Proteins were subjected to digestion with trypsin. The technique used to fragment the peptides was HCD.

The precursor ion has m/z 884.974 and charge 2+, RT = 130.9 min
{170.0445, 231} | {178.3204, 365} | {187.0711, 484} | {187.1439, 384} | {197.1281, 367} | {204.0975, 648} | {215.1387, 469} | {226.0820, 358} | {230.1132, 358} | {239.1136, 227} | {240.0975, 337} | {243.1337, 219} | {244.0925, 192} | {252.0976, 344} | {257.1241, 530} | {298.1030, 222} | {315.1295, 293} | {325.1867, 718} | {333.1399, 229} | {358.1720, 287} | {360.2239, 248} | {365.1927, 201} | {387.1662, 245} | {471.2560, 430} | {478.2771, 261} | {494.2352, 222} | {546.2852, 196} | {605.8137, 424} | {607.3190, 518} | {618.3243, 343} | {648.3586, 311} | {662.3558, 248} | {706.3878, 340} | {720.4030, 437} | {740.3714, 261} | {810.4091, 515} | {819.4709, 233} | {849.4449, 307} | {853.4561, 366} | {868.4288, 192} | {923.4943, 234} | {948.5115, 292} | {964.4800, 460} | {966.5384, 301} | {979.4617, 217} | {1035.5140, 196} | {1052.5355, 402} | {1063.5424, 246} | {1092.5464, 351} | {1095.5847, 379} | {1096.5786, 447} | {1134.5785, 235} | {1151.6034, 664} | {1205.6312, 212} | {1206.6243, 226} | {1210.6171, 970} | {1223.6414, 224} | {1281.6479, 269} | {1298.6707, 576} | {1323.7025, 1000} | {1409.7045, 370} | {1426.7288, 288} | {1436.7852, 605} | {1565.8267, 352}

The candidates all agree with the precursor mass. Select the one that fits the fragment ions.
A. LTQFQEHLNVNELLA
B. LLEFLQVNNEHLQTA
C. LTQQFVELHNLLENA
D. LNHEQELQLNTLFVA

C

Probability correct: 0.90
Peak labels:
187.0711  y2-NH3
187.1439  a2
197.1281  b2-H2O
204.0975  y2
215.1387  b2
226.0820  internal-EN-H2O
230.1132  internal-TQ
243.1337  internal-EL
244.0925  internal-EN
257.1241  internal-QQ
315.1295  y3-H2O
325.1867  b3-H2O
333.1399  y3
358.1720  internal-TQQ
365.1927  internal-LHN
471.2560  b4
478.2771  internal-LHNL
494.2352  internal-ELHN
605.8137  b10++
618.3243  b5
662.3558  b11++
810.4091  y7
923.4943  y8
1035.5140  y9-NH3
1052.5355  y9
1096.5786  b9
1134.5785  y10-NH3
1151.6034  y10
1210.6171  b10
1281.6479  y11-NH3
1298.6707  y11
1323.7025  b11
1409.7045  y12-NH3
1426.7288  y12
1436.7852  b12
1565.8267  b13